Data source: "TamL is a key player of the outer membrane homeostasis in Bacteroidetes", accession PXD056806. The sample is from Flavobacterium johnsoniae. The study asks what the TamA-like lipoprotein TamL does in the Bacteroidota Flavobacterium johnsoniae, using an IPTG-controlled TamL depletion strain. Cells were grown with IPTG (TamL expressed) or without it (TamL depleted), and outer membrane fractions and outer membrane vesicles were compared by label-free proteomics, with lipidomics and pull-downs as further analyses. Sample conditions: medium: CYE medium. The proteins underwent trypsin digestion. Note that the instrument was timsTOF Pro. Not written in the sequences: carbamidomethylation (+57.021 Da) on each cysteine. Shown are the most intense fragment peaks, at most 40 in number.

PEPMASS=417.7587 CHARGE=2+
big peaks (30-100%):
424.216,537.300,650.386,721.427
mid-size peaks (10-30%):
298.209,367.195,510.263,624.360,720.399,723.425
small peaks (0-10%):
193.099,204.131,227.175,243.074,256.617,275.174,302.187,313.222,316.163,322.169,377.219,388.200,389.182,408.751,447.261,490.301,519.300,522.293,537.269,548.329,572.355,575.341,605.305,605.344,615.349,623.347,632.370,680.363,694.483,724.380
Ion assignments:
| m/z | ion |
|---|---|
| 204.13 | y2 |
| 367.20 | y3 |
| 424.22 | y4 |
| 537.30 | y5 |
| 650.39 | y6 |
| 721.43 | y7 |
| 298.21 | b3 |
| 408.75 | precursor-H2O^2 |
| 227.18 | int LL |
Putative peptide: IALLGYGK
Probability: 0.99
PTMs: none
Elemental formula: C40H67N9O10
Calculated mass: 833.5011 Da
Intensity explained: 63%
Cleavages seen: 6 of 7
Source protein: 4-hydroxy-tetrahydrodipicolinate reductase (dapB, A0A1M5KRT2)
Location: 3-10
Order taken from the database: G7-K8